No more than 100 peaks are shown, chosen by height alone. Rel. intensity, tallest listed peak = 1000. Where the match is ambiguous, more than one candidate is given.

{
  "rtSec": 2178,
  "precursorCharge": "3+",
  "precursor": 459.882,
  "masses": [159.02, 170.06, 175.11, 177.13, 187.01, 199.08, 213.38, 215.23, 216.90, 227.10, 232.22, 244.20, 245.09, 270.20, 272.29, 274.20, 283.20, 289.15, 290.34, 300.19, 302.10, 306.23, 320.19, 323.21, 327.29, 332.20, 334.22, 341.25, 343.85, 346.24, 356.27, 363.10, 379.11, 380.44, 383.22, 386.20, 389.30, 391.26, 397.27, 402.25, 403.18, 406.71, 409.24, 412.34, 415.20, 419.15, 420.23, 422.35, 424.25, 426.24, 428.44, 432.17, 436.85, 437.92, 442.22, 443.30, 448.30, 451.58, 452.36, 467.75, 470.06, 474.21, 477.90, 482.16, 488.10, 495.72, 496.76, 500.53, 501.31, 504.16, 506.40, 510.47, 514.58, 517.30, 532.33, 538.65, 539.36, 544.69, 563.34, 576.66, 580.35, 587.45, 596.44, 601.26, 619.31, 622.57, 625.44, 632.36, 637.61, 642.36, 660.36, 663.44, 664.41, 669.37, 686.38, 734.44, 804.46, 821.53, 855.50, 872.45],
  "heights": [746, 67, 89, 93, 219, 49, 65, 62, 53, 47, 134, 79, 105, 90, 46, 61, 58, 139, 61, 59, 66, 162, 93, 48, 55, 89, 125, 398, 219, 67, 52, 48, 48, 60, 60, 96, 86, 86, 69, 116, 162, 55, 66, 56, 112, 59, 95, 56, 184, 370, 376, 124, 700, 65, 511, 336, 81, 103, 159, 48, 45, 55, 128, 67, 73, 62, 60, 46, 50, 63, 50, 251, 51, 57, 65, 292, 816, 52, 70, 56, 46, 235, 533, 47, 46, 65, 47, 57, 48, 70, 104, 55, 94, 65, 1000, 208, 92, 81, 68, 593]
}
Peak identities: 175.11 y1+; 232.22 y2+; 426.24 y3+; 539.36 y4+; 270.20 y4++; 686.38 y5+; 343.85 y5++; 872.45 y6+; 436.85 y6++; 510.47 y7++; 538.65 y8++; 596.44 y9++; 187.01 b2+; 302.10 b3+; 420.23 b7++; 409.24 y3-NH3+; 587.45 y9-H2O++; 159.02 imm(W)
Best match: DADGFWFLH(cam)GR
Probability: 70%
Neutral mass: 1376.624 Da

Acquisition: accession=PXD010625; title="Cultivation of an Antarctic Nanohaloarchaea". Sample details: run type: fraction series; organism: Candidatus Nanohaloarchaeum antarcticus with Halorubrum lacusprofundi (enrichment co-culture); material: cells (whole cell protein extract); extract: SDS-PAGE gel slice, in-gel trypsin digest; fraction: gel slice 95-175 kDa. The peptides result from digestion with trypsin. The data come from Orbitrap Fusion Lumos. Fragments were measured at unit resolution, so match them within 0.5 m/z.